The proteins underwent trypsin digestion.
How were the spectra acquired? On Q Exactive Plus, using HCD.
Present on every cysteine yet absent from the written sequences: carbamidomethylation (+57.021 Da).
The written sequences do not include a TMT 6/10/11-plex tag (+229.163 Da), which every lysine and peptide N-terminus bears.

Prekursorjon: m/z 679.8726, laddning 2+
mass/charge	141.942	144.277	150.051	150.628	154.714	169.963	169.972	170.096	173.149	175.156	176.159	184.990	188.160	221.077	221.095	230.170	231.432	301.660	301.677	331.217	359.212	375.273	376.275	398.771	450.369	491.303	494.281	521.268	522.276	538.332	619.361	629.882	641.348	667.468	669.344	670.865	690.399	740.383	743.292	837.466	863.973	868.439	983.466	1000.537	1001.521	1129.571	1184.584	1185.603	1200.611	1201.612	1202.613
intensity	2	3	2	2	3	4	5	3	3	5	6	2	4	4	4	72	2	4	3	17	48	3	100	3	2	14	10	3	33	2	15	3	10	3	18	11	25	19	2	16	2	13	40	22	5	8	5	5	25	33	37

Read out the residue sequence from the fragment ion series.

Charge 2+ and m/z 679.8726 put the neutral mass of the precursor at 1357.731 Da.

y series, read from the C-terminus, starting from water plus a proton (19.018):
y1 376.275: +357.257 = K(+229.16)
y2 491.303: +115.028 = D
y3 619.361: +128.058 = Q
y4 690.399: +71.038 = A
y5 837.466: +147.067 = F
y6 1000.537: +163.071 = Y
The gap from the last y ion to the whole peptide (MH+) is 358.20, which corresponds to E with the terminal +229.16

b ladder from the N-terminus, baseline proton = 1.007:
b1 359.212: +358.205 = E with the terminal +229.16
b2 522.276: +163.064 = Y
b3 669.344: +147.068 = F
b4 740.383: +71.039 = A
b5 868.439: +128.056 = Q
b6 983.466: +115.027 = D
Last b -> MH+ - H2O (whole peptide): 357.26 = K(+229.16)

Matched to EYFAQDK, 1357.728 Da calc.

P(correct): 0.99
Assigned peaks: 230.17 whole tag, 331.22 a1, 359.21 b1, 376.28 y1, 491.30 y2, 494.28 a2, 522.28 b2, 619.36 y3, 641.35 a3, 669.34 b3, 670.87 parent-H2O++, 690.40 y4, 740.38 b4, 837.47 y5, 868.44 b5, 983.47 b6, 1000.54 y6